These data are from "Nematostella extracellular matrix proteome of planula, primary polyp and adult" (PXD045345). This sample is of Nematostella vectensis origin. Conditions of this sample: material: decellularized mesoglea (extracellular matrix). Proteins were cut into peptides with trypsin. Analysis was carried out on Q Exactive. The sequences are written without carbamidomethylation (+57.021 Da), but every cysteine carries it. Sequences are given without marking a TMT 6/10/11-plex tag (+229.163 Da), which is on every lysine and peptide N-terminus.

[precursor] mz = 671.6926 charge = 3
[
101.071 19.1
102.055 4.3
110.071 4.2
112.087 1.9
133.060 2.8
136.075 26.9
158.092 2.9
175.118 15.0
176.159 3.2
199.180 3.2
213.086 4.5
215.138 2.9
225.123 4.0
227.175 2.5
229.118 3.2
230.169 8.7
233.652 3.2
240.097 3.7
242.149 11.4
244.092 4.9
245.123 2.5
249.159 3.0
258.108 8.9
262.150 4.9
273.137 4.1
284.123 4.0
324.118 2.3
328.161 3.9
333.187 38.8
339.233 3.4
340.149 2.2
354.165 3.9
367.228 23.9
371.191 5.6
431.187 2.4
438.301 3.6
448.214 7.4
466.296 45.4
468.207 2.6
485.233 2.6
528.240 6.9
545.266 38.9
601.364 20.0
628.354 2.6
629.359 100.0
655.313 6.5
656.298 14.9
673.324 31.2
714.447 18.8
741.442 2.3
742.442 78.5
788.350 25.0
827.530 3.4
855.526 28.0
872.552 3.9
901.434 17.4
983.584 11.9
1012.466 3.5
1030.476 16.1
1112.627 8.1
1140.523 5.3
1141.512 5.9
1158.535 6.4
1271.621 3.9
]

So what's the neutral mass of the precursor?
2012.056 Da; that is (m/z − 1.00728) times 3.

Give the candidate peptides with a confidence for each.
HVYILQELDQPDASR [0.99]

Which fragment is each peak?
101.071 Q immonium, 102.055 E immonium, 110.071 H immonium, 112.087 R-NH3 immonium, 136.075 Y immonium, 158.092 y(1)-NH3, 175.118 y(1), 199.180 int IL-CO, 213.086 int PD, 227.175 int IL, 229.118 int LD, 230.169 whole tag, 233.652 b(2)(2+), 240.097 int QE-H2O, 242.149 int LQ, 244.092 int DQ, 245.123 y(2)-NH3, 258.108 int QE, 262.150 y(2), 273.137 y(5)(2+), 284.123 int PDA, 328.161 y(6)-H2O(2+), 333.187 y(3), 339.233 a(1), 367.228 b(1), 371.191 int LQE, 431.187 y(4)-NH3, 438.301 a(2), 448.214 y(4), 466.296 b(2), 528.240 y(5)-NH3, 545.266 y(5), 601.364 a(3), 629.359 b(3), 655.313 y(6)-H2O, 656.298 y(6)-NH3, 673.324 y(6), 714.447 a(4), 742.442 b(4), 788.350 y(7), 827.530 a(5), 855.526 b(5), 901.434 y(8), 983.584 b(6), 1012.466 y(9)-H2O, 1030.476 y(9), 1112.627 b(7), 1140.523 y(10)-H2O, 1141.512 y(10)-NH3, 1158.535 y(10), 1271.621 y(11)

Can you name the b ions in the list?
b1, b2, b3, b4, b5, b6 and b7.

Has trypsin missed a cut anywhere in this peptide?
Missed cleavages: none.

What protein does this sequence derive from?
DNA helicase (NEMVEDRAFT_v1g238226, A7RH48), residues 98 to 112.

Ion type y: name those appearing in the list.
y1, y2, y3, y4, y5, y6, y7, y8, y9, y10 and y11.